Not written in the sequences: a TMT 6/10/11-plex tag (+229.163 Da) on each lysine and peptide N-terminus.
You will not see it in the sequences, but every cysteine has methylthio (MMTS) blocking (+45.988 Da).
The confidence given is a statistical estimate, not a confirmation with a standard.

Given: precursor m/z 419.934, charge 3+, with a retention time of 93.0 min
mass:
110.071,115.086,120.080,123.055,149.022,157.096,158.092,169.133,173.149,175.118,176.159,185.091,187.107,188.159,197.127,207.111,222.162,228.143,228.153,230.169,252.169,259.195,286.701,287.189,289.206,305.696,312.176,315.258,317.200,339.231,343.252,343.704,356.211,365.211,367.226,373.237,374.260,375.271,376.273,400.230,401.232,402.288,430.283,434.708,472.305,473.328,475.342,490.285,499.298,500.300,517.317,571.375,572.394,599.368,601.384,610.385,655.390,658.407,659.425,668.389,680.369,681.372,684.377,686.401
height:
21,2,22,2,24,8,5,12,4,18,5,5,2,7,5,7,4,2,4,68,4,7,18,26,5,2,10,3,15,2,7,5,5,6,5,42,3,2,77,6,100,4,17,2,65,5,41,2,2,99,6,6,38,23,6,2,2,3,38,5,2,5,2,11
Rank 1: GNVVSPVK (prob. 0.99)
Modified residues: only the fixed ones
Chemical formula: C51[13C]8H102N12[15N]2O15
Theoretical neutral mass: 1256.7858 Da
Backbone bonds with an ion: 7 of 7
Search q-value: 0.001
Precursor neutral mass: 1256.780 Da
Annotation:
157.096 → internal SP-28
169.133 → internal PV-28
185.091 → internal SP
187.107 → internal VS
197.127 → internal PV
230.169 → tag ion
259.195 → a1
286.701 → y3^2
287.189 → b1
373.237 → a2
376.273 → y1
401.232 → b2
472.305 → a3
475.342 → y2
500.300 → b3
571.375 → a4
572.394 → y3
599.368 → b4
658.407 → a5
659.425 → y4
668.389 → b5-18
686.401 → b5

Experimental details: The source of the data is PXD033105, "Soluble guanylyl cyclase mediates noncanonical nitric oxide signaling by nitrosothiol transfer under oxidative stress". Species in the dataset: Mus musculus and Rattus norvegicus. Proteins digested with trypsin, TMT 10-plex labelled, pooled, high-pH RP fractionated; biotinylated (formerly S-nitrosated) peptides enriched by avidin affinity; nano-LC C18 on Orbitrap, data-dependent CID MS/MS. Protease for the digest: trypsin. Acquired on Q Exactive HF.